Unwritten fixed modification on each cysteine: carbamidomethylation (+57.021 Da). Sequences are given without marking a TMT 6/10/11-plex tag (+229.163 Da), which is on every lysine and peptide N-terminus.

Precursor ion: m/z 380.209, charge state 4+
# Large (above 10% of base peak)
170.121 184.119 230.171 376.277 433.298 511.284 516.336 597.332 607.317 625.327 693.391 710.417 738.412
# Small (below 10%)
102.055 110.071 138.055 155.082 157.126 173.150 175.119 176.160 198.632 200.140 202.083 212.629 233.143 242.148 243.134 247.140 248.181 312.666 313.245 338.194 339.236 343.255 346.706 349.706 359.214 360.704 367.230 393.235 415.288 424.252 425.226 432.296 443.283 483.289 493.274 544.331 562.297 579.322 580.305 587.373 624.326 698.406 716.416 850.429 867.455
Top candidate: HGSNLEAM[Oxidation]GK, high
Modifications: oxidation on M8 | Theoretical neutral mass: 1516.8074 Da | Matched intensity: 81% | Precursor neutral mass: 1516.807 Da | Stretches of unproven order: A7-M8
Peak assignments:
102.055  imm E
110.071  imm H
184.119  b1++
202.083  SN internal
212.629  b2++
230.171  intact tag
243.134  LE internal
247.140  b3-H2O++
339.236  a1
360.704  b5-H2O++
367.230  b1
376.277  y1
415.288  y2-H2O
424.252  b2
425.226  b6-H2O++
433.298  y2
483.289  a3
493.274  b3-H2O
511.284  b3
516.336  y3-CH4SO
587.373  y4-CH4SO
597.332  a4
607.317  b4-H2O
625.327  b4
710.417  a5
716.416  y5-CH4SO
738.412  b5
850.429  b6-NH3
867.455  b6

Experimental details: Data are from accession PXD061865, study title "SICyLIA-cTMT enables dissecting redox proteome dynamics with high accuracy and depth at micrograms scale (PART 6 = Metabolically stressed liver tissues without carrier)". The material is from Mus musculus. This study develops SICyLIA-TMT, which labels reduced and reversibly oxidized cysteines with light and heavy iodoacetamide and multiplexes samples with TMT, to quantify cysteine oxidation and protein levels together. This part measures liver tissue from leptin-deficient obese ob/ob mice and lean wild-type mice without a carrier channel, with all samples mixed in one TMT set. Sample conditions: strain: C57BL/6J background; material: liver; tmt channels: wild type and ob/ob mouse livers. The peptides come from proteins digested with trypsin. For these measurements the instrument was Orbitrap Fusion Lumos. The software merged each recognised isotope cluster into one peak at charge 1.